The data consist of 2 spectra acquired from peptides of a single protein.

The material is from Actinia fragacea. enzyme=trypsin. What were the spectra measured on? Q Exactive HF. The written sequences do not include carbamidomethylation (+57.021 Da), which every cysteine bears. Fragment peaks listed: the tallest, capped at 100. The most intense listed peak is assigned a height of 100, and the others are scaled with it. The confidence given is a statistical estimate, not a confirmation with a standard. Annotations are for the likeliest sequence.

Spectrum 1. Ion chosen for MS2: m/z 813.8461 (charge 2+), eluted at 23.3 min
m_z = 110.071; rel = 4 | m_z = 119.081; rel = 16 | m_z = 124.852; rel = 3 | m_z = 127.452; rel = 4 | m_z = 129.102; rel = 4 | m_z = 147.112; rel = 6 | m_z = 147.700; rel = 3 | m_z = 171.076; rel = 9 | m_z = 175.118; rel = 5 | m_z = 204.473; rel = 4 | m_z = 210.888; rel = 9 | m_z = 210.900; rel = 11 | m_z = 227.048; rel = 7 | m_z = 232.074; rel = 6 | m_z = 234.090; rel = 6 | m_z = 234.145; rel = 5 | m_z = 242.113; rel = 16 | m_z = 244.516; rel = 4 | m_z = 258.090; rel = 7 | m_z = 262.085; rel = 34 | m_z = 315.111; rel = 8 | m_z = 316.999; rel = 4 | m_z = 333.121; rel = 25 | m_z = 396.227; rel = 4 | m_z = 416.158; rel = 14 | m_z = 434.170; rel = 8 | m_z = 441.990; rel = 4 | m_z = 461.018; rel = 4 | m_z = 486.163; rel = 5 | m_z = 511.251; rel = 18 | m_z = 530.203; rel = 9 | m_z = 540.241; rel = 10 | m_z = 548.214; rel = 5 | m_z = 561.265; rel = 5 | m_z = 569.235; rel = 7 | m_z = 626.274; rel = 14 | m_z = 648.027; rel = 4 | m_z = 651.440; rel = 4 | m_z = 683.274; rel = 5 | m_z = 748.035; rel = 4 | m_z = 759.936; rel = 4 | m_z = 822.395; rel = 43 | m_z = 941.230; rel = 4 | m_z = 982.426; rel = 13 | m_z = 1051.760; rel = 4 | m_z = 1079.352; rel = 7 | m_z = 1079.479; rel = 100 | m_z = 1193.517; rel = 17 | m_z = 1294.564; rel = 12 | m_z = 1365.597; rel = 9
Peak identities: 147.11 = y1 +K, 234.15 = y2 +S, 511.25 = y5 +GGY, 626.27 = y6 +D, 822.40 = y8 +PV, 982.43 = y9 +C, 1079.48 = y10 +P, 540.24 = y10^2+, 1193.52 = y11 +N, 1294.56 = y12 +T, 1365.60 = y13 +A, 262.09 = b2 +TC, 333.12 = b3 +A, 434.17 = b4 +T, 548.21 = b5 +N, 129.10 = y1-H2O, 315.11 = b3-H2O, 416.16 = b4-H2O, 530.20 = b5-H2O, 234.09 = a2, 232.07 = int(CA), 258.09 = int(PC), 569.24 = int(PCPVD)
Possible identities: {"TCATNPCPVDGGYSK": 0.99}

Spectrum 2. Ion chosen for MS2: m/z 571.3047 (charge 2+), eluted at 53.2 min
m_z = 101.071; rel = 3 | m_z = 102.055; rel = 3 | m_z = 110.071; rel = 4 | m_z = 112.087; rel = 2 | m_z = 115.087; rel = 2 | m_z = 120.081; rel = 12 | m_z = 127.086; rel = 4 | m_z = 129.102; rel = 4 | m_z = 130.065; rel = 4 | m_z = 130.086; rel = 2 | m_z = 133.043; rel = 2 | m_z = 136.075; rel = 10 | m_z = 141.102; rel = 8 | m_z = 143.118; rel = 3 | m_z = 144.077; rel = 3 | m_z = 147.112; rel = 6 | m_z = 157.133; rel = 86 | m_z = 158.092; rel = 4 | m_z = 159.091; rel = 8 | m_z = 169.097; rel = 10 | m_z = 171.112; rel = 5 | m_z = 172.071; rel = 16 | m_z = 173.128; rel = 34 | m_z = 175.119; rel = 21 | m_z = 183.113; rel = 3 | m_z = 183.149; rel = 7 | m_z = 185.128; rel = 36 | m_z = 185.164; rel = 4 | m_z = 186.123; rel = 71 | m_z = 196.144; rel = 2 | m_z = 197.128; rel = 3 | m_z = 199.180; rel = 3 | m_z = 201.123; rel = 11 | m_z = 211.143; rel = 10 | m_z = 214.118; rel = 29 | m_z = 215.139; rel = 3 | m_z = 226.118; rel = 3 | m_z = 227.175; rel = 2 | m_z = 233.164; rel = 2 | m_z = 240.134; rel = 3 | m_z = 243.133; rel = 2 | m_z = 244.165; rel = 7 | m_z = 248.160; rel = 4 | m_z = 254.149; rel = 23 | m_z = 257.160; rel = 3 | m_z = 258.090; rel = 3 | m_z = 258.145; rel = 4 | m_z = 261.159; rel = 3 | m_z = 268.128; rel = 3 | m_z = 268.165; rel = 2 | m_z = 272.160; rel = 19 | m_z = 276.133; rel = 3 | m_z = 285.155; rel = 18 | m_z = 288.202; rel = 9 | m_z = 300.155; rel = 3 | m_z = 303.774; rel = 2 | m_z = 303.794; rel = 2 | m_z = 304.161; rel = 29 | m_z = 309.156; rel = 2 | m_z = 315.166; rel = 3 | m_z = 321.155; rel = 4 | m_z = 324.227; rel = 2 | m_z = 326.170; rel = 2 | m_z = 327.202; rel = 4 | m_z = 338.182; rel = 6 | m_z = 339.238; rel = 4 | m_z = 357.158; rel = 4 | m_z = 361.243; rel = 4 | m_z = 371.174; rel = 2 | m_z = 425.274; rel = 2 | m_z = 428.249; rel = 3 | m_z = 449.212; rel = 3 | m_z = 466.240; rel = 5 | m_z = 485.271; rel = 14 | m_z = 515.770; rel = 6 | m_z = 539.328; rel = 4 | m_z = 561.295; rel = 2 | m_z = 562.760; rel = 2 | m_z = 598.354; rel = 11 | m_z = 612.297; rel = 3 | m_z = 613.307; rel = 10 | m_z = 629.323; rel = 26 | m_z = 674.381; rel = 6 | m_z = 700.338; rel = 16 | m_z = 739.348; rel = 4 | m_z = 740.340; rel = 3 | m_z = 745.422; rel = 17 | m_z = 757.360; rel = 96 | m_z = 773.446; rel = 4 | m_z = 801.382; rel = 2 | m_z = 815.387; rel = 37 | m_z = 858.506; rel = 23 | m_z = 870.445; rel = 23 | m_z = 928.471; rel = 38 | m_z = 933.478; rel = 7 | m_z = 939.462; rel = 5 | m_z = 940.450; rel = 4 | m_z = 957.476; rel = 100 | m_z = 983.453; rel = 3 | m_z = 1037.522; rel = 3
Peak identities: 175.12 = y1 +R, 338.18 = y2 +Y, 466.24 = y3 +Q, 613.31 = y4 +F, 700.34 = y5 +S, 757.36 = y6 +G, 870.45 = y7 +L, 957.48 = y8 +S, 185.13 = b2 +AI, 272.16 = b3 +S, 158.09 = y1-NH3, 321.16 = y2-NH3, 449.21 = y3-NH3, 739.35 = y6-H2O, 740.34 = y6-NH3, 939.46 = y8-H2O, 940.45 = y8-NH3, 254.15 = b3-H2O, 157.13 = a2, 244.17 = a3, 143.12 = int(LG-CO), 171.11 = int(LG), 173.13 = int(IS-CO), 183.11 = int(IS-H2O), 201.12 = int(IS), 240.13 = int(SLG-H2O), 258.15 = int(SLG), 276.13 = int(FQ), 101.07 = Q immonium, 112.09 = R-NH3 immonium, 120.08 = F immonium, 136.08 = Y immonium
Possible identities: {"AISLGSFQYR": 0.99}
Likely interfering peptide: NGIIFIGPSPK/2 at m/z 571.83, with 147.11 = y1, 172.07 = b2, 285.16 = b3, 428.25 = y4, 485.27 = y5, 598.35 = y6, 745.42 = y7, 858.51 = y8

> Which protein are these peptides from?
Uncharacterized protein LOC116292757 (LOC116292757, A0A6P8HHW8, Actinia tenebrosa).